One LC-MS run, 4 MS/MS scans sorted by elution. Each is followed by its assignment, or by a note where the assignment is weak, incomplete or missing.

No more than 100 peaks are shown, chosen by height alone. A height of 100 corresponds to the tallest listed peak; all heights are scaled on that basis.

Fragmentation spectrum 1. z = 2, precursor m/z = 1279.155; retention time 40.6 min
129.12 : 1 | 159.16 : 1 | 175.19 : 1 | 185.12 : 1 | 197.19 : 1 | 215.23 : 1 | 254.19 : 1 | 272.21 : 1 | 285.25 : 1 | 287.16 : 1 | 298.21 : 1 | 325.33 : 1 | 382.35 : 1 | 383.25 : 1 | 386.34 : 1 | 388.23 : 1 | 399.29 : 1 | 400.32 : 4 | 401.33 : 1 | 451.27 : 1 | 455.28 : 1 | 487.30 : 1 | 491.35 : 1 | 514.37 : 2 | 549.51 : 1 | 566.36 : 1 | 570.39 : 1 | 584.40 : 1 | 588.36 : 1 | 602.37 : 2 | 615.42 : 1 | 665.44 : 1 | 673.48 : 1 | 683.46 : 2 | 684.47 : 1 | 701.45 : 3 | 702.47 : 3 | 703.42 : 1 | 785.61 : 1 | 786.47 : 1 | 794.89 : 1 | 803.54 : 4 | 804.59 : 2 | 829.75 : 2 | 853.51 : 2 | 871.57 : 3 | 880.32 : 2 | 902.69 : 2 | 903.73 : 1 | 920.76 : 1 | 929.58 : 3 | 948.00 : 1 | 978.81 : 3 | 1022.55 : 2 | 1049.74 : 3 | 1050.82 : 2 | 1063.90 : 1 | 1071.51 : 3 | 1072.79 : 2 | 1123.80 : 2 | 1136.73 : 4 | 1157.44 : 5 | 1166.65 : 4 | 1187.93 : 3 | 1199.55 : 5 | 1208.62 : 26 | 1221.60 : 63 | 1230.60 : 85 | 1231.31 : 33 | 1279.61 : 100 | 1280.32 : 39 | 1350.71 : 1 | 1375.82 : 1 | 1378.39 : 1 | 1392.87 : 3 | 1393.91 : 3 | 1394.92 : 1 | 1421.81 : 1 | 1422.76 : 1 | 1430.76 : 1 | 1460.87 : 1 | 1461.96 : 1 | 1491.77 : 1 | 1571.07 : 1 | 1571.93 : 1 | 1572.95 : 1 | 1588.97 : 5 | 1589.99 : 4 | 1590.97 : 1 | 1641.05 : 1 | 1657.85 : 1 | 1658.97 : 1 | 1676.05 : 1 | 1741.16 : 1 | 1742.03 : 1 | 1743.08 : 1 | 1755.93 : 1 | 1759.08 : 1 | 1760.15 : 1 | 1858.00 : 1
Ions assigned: 400.32 -> y3 | 702.47 -> y6 | 803.54 -> y7 | 902.69 -> y8 | 1049.74 -> y9 | 1136.73 -> y10 | 1392.87 -> y13 | 1588.97 -> y15 | 978.81 -> y18^2 | 701.45 -> b7 | 829.75 -> y16-98^2 | 1759.08 -> y17-98 | 880.32 -> y17-98^2 | 1072.79 -> y21-98^2 | 683.46 -> b7-18 | 871.57 -> b9-98 | 1157.44 -> b23-98^2 | 1230.60 -> prec-98^2 | 401.33 -> y3 isotope | 703.42 -> y6 isotope | 804.59 -> y7 isotope | 903.73 -> y8 isotope | 1050.82 -> y9 isotope | 1393.91 -> y13 isotope | 1589.99 -> y15 isotope | 1760.15 -> y17-98 isotope
Leading candidate: LTTTGQVTS(+79.97)PVKGASFVTSTNPRK
How sure: 95%
Order taken from the database: L1-Q6, T8-S9, P10-V11, K12-A14, S19-N21, P22-K24

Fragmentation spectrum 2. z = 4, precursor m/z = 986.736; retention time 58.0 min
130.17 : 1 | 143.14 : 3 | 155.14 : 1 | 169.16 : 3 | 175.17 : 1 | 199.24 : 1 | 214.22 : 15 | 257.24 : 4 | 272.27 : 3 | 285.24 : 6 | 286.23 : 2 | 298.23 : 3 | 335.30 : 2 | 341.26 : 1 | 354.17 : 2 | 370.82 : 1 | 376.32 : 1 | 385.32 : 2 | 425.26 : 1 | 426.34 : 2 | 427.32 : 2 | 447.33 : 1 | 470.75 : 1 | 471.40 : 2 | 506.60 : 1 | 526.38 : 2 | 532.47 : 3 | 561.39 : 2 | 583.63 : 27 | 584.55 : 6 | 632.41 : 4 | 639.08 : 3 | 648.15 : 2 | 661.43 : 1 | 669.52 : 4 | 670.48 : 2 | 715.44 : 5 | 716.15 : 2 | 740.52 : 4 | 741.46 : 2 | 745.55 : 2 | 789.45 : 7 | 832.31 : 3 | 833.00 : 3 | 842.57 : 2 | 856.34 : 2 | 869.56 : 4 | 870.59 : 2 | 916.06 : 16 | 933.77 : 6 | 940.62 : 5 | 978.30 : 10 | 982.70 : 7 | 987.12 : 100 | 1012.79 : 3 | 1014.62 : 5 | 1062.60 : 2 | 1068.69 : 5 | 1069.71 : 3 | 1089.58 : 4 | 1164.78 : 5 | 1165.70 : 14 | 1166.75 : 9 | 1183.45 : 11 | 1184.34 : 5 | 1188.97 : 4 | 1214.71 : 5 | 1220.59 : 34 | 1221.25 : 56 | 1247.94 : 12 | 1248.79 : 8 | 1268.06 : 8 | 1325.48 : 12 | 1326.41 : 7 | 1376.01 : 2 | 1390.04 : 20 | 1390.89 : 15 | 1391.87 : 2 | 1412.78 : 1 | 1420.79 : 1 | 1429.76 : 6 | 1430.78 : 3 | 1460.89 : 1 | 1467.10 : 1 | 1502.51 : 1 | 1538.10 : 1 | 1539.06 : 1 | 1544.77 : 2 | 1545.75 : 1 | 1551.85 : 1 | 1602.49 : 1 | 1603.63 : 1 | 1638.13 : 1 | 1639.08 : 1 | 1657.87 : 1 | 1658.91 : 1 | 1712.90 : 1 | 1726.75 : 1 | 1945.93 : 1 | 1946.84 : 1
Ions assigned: 272.27 -> y2 | 385.32 -> y3 | 532.47 -> y4 | 669.52 -> y5 | 335.30 -> y5^2 | 740.52 -> y6 | 370.82 -> y6^2 | 869.56 -> y7 | 940.62 -> y8 | 470.75 -> y8^2 | 506.60 -> y9^2 | 1068.69 -> y10 | 1165.70 -> y11 | 583.63 -> y11^2 | 648.15 -> y12^2 | 1220.59 -> y35^3 | 143.14 -> b2 | 214.22 -> b3 | 285.24 -> b4 | 1325.48 -> b27^2 | 1390.04 -> b28^2 | 978.30 -> b30^3 | 257.24 -> a4 | 1268.06 -> b26^2 or y37^3 | 670.48 -> y5 isotope | 870.59 -> y7 isotope | 1069.71 -> y10 isotope | 1166.75 -> y11 isotope
Leading candidate: AAAAPAGGNPEQRLDYERAAALGGPEDEPGAAEAHFLPR with an M+1 precursor
How sure: 85%
Could also be: AAAAPAGGN(+0.98)PEQRLDYERAAALGGPEDEPGAAEAHFLPR, probability 10%
Order taken from the database: P5-D27, P38-R39

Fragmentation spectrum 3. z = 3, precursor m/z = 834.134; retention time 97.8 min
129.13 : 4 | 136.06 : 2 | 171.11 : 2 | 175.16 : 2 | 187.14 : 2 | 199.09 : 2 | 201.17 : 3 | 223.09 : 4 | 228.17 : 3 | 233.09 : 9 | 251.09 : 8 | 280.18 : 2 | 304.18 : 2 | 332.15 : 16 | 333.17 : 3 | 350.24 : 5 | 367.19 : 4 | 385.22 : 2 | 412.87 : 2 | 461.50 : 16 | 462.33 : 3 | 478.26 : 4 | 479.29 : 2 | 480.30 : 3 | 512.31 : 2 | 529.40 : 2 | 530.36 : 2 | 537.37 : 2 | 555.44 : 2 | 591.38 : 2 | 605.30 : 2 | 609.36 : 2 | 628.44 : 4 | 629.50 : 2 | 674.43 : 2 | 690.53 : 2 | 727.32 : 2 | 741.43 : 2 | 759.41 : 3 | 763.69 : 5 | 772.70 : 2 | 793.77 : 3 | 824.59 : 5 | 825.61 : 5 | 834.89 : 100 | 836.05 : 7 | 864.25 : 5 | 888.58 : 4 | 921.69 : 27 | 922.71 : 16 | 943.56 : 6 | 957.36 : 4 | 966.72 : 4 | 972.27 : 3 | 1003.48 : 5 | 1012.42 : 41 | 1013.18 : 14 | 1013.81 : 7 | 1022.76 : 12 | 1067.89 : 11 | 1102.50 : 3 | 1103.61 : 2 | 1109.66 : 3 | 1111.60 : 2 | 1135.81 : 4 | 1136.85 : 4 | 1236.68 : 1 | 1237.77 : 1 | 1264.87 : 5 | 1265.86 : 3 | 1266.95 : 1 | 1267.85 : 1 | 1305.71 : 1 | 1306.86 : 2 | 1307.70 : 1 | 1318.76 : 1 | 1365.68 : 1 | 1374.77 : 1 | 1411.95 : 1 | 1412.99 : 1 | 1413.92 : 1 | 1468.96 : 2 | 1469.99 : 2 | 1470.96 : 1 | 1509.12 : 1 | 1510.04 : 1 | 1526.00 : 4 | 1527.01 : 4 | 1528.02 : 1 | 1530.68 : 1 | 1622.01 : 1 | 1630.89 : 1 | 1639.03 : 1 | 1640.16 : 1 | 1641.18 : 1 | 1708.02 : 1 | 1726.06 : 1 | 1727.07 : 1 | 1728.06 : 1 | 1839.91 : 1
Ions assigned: 529.40 -> y4 | 628.44 -> y5 | 824.59 -> y7 | 412.87 -> y7^2 | 921.69 -> y8 | 461.50 -> y8^2 | 1022.76 -> y9 | 1135.81 -> y10 | 1264.87 -> y11 | 1411.95 -> y12 | 1468.96 -> y13 | 1526.00 -> y14 | 763.69 -> y14^2 | 1639.03 -> y15 | 1726.06 -> y16 | 1012.42 -> y19^2 | 251.09 -> b2 | 350.24 -> b3 | 478.26 -> b4 | 1236.68 -> b12 | 1365.68 -> b13 | 129.13 -> y1-18 | 233.09 -> b2-18 | 332.15 -> b3-18 | 674.43 -> b13-18^2 | 136.06 -> a1 | 223.09 -> a2 | 629.50 -> y5 isotope | 922.71 -> y8 isotope | 1265.86 -> y11 isotope | 1469.99 -> y13 isotope | 1527.01 -> y14 isotope
Leading candidate: M(+31.99)SVQPTVSLGGFEITPPVVLRLK
How sure: 90%
Order taken from the database: M1-S2, P5-V7, P17-V18, L20-K23

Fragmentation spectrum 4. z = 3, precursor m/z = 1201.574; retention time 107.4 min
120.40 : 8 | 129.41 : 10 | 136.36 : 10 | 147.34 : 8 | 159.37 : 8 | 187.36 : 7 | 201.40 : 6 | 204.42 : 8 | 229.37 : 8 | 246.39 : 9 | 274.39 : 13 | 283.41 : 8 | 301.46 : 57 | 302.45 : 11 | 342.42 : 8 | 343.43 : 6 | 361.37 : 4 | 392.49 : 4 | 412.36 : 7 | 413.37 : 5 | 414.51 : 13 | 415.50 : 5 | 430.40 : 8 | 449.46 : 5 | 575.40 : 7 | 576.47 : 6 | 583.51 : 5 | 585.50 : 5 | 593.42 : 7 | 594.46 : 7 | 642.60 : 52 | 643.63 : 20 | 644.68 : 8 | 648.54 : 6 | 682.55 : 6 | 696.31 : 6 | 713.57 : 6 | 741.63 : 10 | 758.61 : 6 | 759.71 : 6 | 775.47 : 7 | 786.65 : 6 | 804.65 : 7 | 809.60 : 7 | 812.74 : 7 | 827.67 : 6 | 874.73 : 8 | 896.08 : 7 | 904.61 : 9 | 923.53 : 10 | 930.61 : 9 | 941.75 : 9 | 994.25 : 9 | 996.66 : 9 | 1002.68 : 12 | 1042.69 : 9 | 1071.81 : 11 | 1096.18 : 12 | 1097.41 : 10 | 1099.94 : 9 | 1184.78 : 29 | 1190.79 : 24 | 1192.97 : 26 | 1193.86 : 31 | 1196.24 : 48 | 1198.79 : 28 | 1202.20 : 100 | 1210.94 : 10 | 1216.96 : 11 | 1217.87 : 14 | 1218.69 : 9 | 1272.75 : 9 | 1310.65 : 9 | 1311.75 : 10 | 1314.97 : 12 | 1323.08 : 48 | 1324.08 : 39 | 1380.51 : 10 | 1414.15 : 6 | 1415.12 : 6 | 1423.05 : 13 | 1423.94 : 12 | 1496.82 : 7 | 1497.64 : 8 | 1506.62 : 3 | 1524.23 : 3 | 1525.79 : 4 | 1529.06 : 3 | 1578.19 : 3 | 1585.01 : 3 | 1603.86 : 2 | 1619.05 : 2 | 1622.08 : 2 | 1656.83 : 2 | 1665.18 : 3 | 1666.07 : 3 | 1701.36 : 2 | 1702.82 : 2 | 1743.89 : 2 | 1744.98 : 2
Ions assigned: 147.34 -> y1 | 204.42 -> y2 | 301.46 -> y3 | 414.51 -> y4 | 642.60 -> y6 | 741.63 -> y7 | 904.61 -> y8 | 1323.08 -> y24^2 | 1496.82 -> y27^2 | 1622.08 -> y29^2 | 274.39 -> b2 | 361.37 -> b3 | 758.61 -> b6 | 1743.89 -> b15 | 1184.78 -> b21^2 | 283.41 -> y3-18 | 430.40 -> b4-18 | 593.42 -> b5-18 | 246.39 -> a2 | 930.61 -> y17^2 or a8 | 1217.87 -> y22^2 or y11-18 | 120.40 -> immonium F | 136.36 -> immonium Y | 159.37 -> immonium W | 643.63 -> y6 isotope
Leading candidate: SWSSYFSLPNPFRSSPLGQNDN(+0.98)SEYVPMLPGK
How sure: 40%
Could also be: SWSSYFSLPNPFRSSPLGQN(+0.98)DNSEYVPMLPGK, probability 25%; SWSSYFSLPNPFRSSPLGQ(+0.98)NDNSEYVPMLPGK, probability 10%; SWSSYFSLPNPFRSSPLGQNDNSEYVPMLPGK with an M+1 precursor, probability 10%

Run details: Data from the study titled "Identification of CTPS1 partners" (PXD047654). In terms of species, the sample is from Homo sapiens. GFP-Trap agarose pull-down from NP-40 lysates, on-bead trypsin/LysC digestion, C18 StageTip desalting; nanoLC C18 (50 cm) 100 min gradient, Orbitrap Fusion, HCD with ion trap MS2, Sequest HT search. The proteins had been digested by trypsin. The spectra come from Orbitrap Fusion, and fragmentation was by HCD. Fragment m/z values are accurate only to about 0.5.